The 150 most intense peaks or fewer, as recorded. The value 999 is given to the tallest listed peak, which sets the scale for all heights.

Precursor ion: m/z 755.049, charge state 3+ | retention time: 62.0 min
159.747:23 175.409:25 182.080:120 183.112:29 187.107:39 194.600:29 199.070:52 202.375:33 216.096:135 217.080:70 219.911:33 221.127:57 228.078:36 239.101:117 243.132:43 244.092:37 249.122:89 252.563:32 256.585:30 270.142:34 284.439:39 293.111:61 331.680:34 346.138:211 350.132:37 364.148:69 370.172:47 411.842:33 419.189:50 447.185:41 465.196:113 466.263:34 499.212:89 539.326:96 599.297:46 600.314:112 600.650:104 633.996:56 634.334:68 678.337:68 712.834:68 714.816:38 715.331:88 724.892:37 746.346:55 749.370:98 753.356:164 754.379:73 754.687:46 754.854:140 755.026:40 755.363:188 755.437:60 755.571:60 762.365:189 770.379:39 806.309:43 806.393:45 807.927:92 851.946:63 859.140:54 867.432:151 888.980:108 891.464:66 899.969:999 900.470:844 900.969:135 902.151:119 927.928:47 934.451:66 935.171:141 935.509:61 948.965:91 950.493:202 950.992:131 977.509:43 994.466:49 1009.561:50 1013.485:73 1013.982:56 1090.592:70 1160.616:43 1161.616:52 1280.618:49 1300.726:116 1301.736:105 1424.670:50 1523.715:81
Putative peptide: DTFTPSGQEPILTEKETELK (confidence 0.90)
Formula: C99H159N23O37
Bonds covered: 7 of 19
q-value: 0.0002
Protein match: Microtubule-associated protein 2 (MAP2, P11137)
Location: 424-443
Species: Homo sapiens
Measured neutral mass: 2262.125 Da
Residues the ladder does not order: D1-T2, P5-S6, G7-E9, P10-I11, T13-K20
Assignments:
mz,ion
977.509,y8
1090.592,y9
1300.726,y11
807.927,y14^2+
899.969,y16^2+
950.493,y17^2+
633.996,y17^3+
217.080,b2
364.148,b3
465.196,b4
891.464,y16-17^2+
199.070,b2-18
346.138,b3-18
447.185,b4-18
749.370,parent-17^3+
370.172,int(PSGQ)
499.212,int(PSGQE)
634.334,y17^3+ 13C
900.470,y16^2+ 13C
900.969,y16^2+ 13C2
950.992,y17^2+ 13C
1301.736,y11 13C

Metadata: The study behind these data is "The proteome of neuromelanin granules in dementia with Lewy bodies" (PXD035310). Source species: Homo sapiens. The sample was digested using trypsin. MS instrument: Orbitrap Fusion Lumos | fragmentation: HCD.